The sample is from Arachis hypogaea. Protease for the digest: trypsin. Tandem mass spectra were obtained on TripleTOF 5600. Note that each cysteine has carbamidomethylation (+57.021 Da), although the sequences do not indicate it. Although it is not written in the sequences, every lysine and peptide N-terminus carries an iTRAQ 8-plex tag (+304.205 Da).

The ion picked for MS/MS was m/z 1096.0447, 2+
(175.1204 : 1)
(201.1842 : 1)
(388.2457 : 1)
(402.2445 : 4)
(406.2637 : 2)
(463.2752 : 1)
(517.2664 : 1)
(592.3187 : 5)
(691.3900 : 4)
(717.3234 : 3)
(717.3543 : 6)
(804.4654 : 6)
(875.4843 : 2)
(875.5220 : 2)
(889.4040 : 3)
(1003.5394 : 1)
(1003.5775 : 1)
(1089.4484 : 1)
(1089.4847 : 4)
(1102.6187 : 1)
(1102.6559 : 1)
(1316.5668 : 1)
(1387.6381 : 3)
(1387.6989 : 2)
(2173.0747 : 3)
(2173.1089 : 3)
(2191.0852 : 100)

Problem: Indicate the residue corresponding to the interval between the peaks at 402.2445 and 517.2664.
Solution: Taking the difference yields 115.0219, in agreement with aspartate (D), residue mass 115.0269.

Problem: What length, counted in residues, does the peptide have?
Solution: 18 residues.

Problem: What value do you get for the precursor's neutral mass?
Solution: Using (m/z − 1.00728) × 2, the mass is 2190.075 Da.

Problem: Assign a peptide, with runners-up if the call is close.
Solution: TGEVIAQVAEGDAEDINR 99%

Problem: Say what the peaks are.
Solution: 175.1204 y1, 402.2445 y3, 406.2637 b1, 463.2752 b2, 517.2664 y4, 592.3187 b3, 691.3900 b4, 717.3543 y6, 804.4654 b5, 875.5220 b6, 889.4040 y8, 1003.5775 b7, 1089.4847 y10, 1102.6559 b8, 1387.6381 y13